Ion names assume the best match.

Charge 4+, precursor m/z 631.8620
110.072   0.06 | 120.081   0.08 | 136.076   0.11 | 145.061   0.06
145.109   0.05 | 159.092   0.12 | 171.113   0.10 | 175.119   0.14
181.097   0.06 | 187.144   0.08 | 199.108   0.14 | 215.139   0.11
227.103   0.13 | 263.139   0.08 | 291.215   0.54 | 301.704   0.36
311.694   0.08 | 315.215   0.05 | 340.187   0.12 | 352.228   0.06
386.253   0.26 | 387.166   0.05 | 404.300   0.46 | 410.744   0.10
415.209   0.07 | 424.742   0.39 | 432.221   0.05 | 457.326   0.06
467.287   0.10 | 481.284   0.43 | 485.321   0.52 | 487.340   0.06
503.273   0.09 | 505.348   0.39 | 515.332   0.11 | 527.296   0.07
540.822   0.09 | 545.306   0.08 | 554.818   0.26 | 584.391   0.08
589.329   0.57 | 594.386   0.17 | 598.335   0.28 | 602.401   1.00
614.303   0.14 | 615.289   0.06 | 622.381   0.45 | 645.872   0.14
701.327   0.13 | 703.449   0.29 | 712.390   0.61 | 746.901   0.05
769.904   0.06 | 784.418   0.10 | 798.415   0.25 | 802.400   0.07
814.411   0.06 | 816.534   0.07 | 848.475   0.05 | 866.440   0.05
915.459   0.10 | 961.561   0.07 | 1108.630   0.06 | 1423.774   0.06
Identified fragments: 291.215 [y1]; 404.300 [y2]; 505.348 [y3]; 602.401 [y4]; 301.704 [y4^2]; 703.449 [y5]; 352.228 [y5^2]; 816.534 [y6]; 315.215 [b2]; 386.253 [b3]; 485.321 [b4]; 622.381 [b5]; 311.694 [b5^2]; 848.475 [b7]; 424.742 [b7^2]; 961.561 [b8]; 481.284 [b8^2]; 1108.630 [b9]; 554.818 [b9^2]; 598.335 [b10^2]; 1423.774 [b12]; 712.390 [b12^2]; 769.904 [b13^2]; 798.415 [b14^2]; 487.340 [y3-H2O]; 584.391 [y4-H2O]; 589.329 [b10-H2O^2]; 645.872 [b11-H2O^2]; 457.326 [a4]; 594.386 [a5]; 171.113 [internal-AV]; 181.097 [internal-TP-H2O]; 187.144 [internal-LT-CO]; 199.108 [internal-TP]; 215.139 [internal-LT]; 227.103 [internal-PE]; 340.187 [internal-PEL]; 110.072 [immonium H]; 120.081 [immonium F]; 145.109 [intact tag]
Candidates, best first:
#1 [iTRAQ4plex]-GIAVHPELFSIDN[Deamidated]GLLTPTLK[iTRAQ4plex] (near certain)
Calculated mass: 2523.4192 Da | Precursor error: -0.1 ppm | Share of listed intensity explained: 81% | Cleavages seen: 17 of 20 | From protein: Long-chain-fatty-acid--CoA ligase 1 (Acsl1, P41216) | Location: 656-676 | Species: Mus musculus | Measured neutral mass: 2523.419 Da | Residues the ladder does not order: G1-I2, P6-E7, I11-D12

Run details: The sample was taken from Mus musculus. Conditions of this sample: material: sperm; itraq mix: Cmtm4 knockout and wild type. The proteins underwent trypsin digestion. Acquisition was done on Q Exactive.